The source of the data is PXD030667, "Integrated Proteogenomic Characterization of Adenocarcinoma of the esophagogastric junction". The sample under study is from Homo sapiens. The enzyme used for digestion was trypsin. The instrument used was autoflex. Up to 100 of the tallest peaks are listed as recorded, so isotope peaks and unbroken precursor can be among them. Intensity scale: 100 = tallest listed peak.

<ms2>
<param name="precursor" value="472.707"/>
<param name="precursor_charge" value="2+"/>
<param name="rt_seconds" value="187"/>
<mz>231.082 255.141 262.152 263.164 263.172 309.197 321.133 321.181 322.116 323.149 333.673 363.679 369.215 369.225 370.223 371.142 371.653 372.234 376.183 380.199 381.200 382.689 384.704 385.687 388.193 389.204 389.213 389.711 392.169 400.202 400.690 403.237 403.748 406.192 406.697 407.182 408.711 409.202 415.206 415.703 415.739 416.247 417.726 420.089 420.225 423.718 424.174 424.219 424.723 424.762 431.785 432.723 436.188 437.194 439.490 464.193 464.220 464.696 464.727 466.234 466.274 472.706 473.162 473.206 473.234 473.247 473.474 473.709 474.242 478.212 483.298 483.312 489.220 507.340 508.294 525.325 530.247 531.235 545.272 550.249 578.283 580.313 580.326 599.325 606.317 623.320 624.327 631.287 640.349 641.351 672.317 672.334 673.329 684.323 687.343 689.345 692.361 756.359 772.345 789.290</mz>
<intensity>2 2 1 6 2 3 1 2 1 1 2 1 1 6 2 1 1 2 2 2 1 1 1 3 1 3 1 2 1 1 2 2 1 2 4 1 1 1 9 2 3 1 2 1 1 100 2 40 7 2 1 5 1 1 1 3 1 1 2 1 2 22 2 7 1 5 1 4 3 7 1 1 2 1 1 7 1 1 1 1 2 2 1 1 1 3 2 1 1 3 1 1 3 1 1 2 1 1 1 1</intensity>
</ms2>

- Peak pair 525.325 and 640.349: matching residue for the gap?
  The gap comes to 115.024. The residue that fits is aspartate (D), residue mass 115.027.

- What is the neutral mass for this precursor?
  943.399 Da, obtained as 2 × (m/z − 1.00728).

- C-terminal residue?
  R = arginine.

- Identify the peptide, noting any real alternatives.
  {"S[Phospho]HDRPPR": "99%"}

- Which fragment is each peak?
  255.141: y2-17 | 263.164: y4^2+ | 322.116: b3-98 | 369.225: y3 | 380.199: y6-18^2+ | 389.213: y6^2+ | 420.089: b3 | 423.718: precursor-98^2+ | 424.219: precursor-98^2+ iso1 | 424.723: precursor-98^2+ iso2 | 464.193: precursor-17^2+ | 464.696: precursor-17^2+ iso1 | 472.706: precursor^2+ | 473.206: precursor^2+ iso1 | 478.212: b4-98 | 508.294: y4-17 | 525.325: y4 | 623.320: y5-17 | 624.327: y5-17 iso1 | 640.349: y5 | 672.317: b6-98

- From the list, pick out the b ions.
  b3.

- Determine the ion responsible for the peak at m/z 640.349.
  Ion: y5. m/z: 640.349. Corresponds to the last 5 residues (DRPPR), charge 1+.